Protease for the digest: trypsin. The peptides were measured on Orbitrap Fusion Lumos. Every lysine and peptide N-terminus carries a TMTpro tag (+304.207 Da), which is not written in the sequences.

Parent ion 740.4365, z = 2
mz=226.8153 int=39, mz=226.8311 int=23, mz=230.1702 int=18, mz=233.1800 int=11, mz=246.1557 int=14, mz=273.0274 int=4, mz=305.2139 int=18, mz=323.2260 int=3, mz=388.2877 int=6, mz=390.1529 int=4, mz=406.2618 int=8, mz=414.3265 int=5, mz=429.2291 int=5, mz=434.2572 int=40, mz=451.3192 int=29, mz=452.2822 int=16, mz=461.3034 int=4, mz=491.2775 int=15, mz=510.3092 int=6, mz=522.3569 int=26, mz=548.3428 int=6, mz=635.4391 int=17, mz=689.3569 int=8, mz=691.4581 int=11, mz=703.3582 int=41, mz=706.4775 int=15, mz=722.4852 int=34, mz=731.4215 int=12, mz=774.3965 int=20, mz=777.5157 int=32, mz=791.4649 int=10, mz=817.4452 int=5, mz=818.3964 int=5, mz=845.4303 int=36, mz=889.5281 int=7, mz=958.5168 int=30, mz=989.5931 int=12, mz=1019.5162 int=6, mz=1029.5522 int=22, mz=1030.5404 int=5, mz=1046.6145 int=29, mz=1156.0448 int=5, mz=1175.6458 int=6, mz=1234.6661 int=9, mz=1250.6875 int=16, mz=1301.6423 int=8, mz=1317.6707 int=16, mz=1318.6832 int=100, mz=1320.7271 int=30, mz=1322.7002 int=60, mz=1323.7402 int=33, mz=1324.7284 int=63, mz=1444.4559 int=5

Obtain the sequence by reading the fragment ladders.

Precursor (2+) at m/z 740.4365: neutral mass 1478.858 Da.

Starting from water plus a proton (19.018), the y series reads from the C-terminus:
y1 451.3192: +432.3014 = K(+304.21)
y2 522.3569: +71.0377 = A
y3 635.4391: +113.0822 = L/I
y4 706.4775: +71.0384 = A
y5 777.5157: +71.0382 = A
y7 989.5931: +212.0774 = a gap, perhaps D + P
y8 1046.6145: +57.0214 = G
What is left from the last y ion to MH+: 433.25 = E with the terminal +304.21

b series, N-terminal end first, starting from the mass of a proton (1.007):
b1 434.2572: +433.2499 = E with the terminal +304.21
b2 491.2775: +57.0203 = G
b4 703.3582: +212.0807 = a gap, perhaps D + P
b5 774.3965: +71.0383 = A
b6 845.4303: +71.0338 = A
b7 958.5168: +113.0865 = L/I
b8 1029.5522: +71.0354 = A
Subtracting water and the last b ion from MH+: 432.30 = K(+304.21)

From these steps alone: EG[gap 212.0807]AALAK. Mass does not tell L from I, so L stands for either.

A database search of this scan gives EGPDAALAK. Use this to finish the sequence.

PD accounts for the 212.0807 gap (calc. 212.080).
The whole peptide comes to 1478.859 Da, against 1478.858 measured.

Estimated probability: 99%
Assigned peaks: b4+ 703.36, b1+ 434.26, b6+ 845.43, y5+ 777.52, b7+ 958.52, y8+ 1046.61, y1+ 451.32, y2+ 522.36, b8+ 1029.55, b5+ 774.40, intact tag 305.21, y3+ 635.44, y4+ 706.48, b2+ 491.28, y7+ 989.59, a1+ 406.26